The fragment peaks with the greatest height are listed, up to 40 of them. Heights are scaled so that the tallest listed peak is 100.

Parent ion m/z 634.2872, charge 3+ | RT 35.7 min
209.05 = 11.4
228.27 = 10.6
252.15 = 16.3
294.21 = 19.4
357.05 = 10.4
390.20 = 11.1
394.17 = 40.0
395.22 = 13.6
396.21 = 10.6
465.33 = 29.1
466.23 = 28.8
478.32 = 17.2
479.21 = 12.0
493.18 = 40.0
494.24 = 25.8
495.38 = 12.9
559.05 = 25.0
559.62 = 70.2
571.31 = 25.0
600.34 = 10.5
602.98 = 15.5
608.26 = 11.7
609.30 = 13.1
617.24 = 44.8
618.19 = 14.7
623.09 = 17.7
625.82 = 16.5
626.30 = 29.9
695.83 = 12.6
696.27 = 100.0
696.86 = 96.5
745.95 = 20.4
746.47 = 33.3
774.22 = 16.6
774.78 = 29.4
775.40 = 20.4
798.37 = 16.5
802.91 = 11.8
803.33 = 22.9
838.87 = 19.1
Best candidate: EPAGGVDPEPTEEDPHPK, about even
Marked peaks:
| m/z | ion |
|---|---|
| 696.27 | y(12)++ |
| 493.18 | b(6)-H2O+ |
| 626.30 | b(7)+ |
| 478.32 | y(4)+ |
| 774.22 | y(14)++ |
| 608.26 | b(7)-H2O+ |
| 209.05 | b(2)-H2O+ |

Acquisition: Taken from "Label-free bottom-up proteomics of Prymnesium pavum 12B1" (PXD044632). Sample source (organism): Prymnesium parvum. Recorded for this sample: strain: 12B1; material: lyophilized cell pellet; extract: tryptic peptides (urea/SDS lysate). Proteolysis was carried out with trypsin. Tandem mass spectra were obtained on Orbitrap Fusion by means of CID fragmentation. Low-resolution MS/MS; allow 0.5 m/z on fragment masses.